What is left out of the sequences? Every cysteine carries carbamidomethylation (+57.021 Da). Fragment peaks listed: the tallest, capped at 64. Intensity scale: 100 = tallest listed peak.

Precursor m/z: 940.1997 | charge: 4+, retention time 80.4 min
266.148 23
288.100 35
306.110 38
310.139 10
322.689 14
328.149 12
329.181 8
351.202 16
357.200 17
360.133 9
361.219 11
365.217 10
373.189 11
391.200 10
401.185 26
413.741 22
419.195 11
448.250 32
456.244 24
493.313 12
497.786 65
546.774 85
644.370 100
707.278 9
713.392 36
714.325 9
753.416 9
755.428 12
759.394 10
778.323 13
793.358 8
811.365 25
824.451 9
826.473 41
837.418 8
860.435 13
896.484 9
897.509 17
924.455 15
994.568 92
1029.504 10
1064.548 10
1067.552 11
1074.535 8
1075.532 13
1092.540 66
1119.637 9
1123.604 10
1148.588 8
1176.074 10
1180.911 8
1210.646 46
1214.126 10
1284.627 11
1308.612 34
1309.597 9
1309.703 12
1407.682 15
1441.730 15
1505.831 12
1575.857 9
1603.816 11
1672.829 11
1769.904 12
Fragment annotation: 361.219: y3, 448.250: y4, 644.370: y6, 322.689: y6++, 811.365: y7, 924.455: y8, 1092.540: y10, 546.774: y10++, 1308.612: y12, 1407.682: y13, 1603.816: y15, 306.110: b3, 419.195: b4, 707.278: b6, 778.323: b7, 713.392: y7-H3PO4, 793.358: y7-H2O, 357.200: y7-H3PO4++, 826.473: y8-H3PO4, 413.741: y8-H3PO4++, 897.509: y9-H3PO4, 994.568: y10-H3PO4, 1074.535: y10-H2O, 497.786: y10-H3PO4++, 1123.604: y11-H3PO4, 1210.646: y12-H3PO4, 1309.703: y13-H3PO4, 1505.831: y15-H3PO4, 753.416: y15-H3PO4++, 1672.829: y16-H3PO4, 1214.126: y23-H3PO4++, 1441.730: y27-H3PO4++, 288.100: b3-H2O, 401.185: b4-H2O, 714.325: b7-CH4SO, 1284.627: b24-H3PO4++, 391.200: a4, 310.139: PTE-H2O internal, 328.149: PTE internal, 329.181: SLQ internal, 360.133: QCA internal, 456.244: PTEK internal
Best candidate: AM[Oxidation]SLQCAPTEKPLSDTIKS[Phospho]PVVSEPAIS[Phospho]PVSSVR - favoured, 80%; alternatively AM[Oxidation]SLQCAPTEKPLSDT[Phospho]IKSPVVSEPAIS[Phospho]PVSSVR - outside chance, 10%; alternatively AM[Oxidation]SLQCAPTEKPLS[Phospho]DTIKSPVVSEPAIS[Phospho]PVSSVR - outside chance, 10%
Neutral mass: 3756.770 Da

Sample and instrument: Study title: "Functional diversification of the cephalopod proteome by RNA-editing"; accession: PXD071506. The study covers Homo sapiens and Doryteuthis pealeii. Proteins were subjected to digestion with trypsin. Note that the data were acquired on Orbitrap Exploris 480 with HCD fragmentation.